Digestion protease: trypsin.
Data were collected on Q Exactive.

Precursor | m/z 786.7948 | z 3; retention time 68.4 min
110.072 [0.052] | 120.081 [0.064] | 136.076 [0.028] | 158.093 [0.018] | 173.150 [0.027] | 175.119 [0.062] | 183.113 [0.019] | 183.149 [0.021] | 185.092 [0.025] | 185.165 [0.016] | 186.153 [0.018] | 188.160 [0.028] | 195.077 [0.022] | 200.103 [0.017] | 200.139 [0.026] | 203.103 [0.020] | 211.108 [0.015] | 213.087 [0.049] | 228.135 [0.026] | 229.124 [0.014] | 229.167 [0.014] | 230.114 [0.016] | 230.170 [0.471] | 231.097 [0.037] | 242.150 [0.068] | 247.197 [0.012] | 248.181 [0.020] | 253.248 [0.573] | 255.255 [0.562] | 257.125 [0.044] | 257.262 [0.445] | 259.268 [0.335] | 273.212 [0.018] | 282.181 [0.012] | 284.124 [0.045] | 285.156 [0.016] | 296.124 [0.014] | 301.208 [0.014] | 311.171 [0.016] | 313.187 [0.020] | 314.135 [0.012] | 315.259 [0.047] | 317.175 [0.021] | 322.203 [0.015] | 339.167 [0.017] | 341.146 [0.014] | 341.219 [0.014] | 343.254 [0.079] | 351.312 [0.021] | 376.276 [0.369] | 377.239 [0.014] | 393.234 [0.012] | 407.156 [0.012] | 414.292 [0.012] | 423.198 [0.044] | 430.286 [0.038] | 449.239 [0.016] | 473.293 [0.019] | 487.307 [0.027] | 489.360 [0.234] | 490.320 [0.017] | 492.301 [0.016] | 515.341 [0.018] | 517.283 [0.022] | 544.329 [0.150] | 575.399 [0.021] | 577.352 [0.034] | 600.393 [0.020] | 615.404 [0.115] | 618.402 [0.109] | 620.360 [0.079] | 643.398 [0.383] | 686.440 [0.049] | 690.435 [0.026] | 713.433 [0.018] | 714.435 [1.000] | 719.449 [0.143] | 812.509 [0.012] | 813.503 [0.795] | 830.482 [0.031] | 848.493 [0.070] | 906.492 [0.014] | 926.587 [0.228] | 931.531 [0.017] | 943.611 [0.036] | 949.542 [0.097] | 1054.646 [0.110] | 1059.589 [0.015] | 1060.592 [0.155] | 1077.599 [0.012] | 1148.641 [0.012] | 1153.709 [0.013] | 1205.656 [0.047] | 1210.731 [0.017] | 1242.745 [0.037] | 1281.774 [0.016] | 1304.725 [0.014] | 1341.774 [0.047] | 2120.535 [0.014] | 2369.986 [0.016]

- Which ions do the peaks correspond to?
  376.28 (y1 +K[TMT6plex]) | 489.36 (y2 +L) | 618.40 (y3 +E) | 719.45 (y4 +T) | 848.49 (y5 +E) | 949.54 (y6 +T) | 1077.60 (y7 +Q) | 1148.64 (y8 +A) | 1205.66 (y9 +G) | 1304.73 (y10 +V) | 343.25 (b1 +[TMT6plex]-L) | 430.29 (b2 +S) | 487.31 (b3 +G) | 544.33 (b4 +G) | 643.40 (b5 +V) | 714.44 (b6 +A) | 813.50 (b7 +V) | 926.59 (b8 +I) | 1054.65 (b9 +Q) | 1153.71 (b10 +V) | 1210.73 (b11 +G) | 1281.77 (b12 +A) | 600.39 (y3-H2O) | 830.48 (y5-H2O) | 931.53 (y6-H2O) | 1059.59 (y7-H2O) | 315.26 (a1) | 615.40 (a5) | 686.44 (a6) | 200.10 (internal-AQ) | 200.14 (internal-QV-CO) | 203.10 (internal-TE-CO) | 213.09 (internal-TE-H2O) | 228.14 (internal-QV) | 230.11 (internal-QT) | 231.10 (internal-TE) | 242.15 (internal-IQ) | 257.13 (internal-GAQ) | 285.16 (internal-QVG) | 341.22 (internal-VIQ) | 230.17 (whole tag)

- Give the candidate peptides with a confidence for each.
  [TMT6plex]-LSGGVAVIQVGAQTETELK[TMT6plex] (99%)